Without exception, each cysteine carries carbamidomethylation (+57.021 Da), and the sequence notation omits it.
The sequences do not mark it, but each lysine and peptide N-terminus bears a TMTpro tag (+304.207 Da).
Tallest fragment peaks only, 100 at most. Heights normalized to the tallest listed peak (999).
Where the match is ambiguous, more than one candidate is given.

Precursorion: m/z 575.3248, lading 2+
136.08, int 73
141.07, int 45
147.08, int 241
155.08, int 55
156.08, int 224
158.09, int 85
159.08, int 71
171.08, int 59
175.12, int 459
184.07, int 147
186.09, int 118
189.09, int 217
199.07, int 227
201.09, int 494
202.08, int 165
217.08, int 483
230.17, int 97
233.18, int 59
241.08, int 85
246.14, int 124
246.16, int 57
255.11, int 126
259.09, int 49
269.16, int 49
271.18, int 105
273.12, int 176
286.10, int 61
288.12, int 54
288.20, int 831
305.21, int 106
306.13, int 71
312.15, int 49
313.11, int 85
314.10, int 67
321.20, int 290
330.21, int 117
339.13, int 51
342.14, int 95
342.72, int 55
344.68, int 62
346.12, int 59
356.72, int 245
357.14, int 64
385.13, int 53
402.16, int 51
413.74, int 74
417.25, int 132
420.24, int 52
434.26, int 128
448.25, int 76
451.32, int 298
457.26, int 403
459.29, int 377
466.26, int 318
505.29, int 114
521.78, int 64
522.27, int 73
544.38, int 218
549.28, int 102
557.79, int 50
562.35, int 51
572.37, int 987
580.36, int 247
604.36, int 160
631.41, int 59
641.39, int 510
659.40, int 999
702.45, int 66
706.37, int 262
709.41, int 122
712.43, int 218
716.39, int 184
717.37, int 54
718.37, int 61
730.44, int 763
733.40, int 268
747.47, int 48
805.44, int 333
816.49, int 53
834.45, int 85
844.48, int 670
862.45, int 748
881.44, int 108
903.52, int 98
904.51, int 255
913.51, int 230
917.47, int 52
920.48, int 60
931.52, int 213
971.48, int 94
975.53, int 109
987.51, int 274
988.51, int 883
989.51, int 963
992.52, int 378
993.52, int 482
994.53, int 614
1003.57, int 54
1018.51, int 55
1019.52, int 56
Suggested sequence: EAVEEIR (confidence 75%); something else (confidence 25%)
Interpreted peaks: {"288.20": "y2", "862.45": "b5", "175.12": "y1", "733.40": "b4", "716.39": "y6", "604.36": "b3", "417.25": "y3", "434.26": "b1", "505.29": "b2", "975.53": "b6", "305.21": "cleaved tag", "271.18": "y2-NH3", "834.45": "a5", "158.09": "y1-NH3"}

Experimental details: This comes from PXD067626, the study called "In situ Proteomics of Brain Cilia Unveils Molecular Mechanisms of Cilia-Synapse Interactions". Sample origin: Mus musculus. Sample details: extract: streptavidin-enriched biotinylated proteins; fraction: fraction 1. The digesting enzyme was trypsin. For these spectra the fragmentation method was HCD.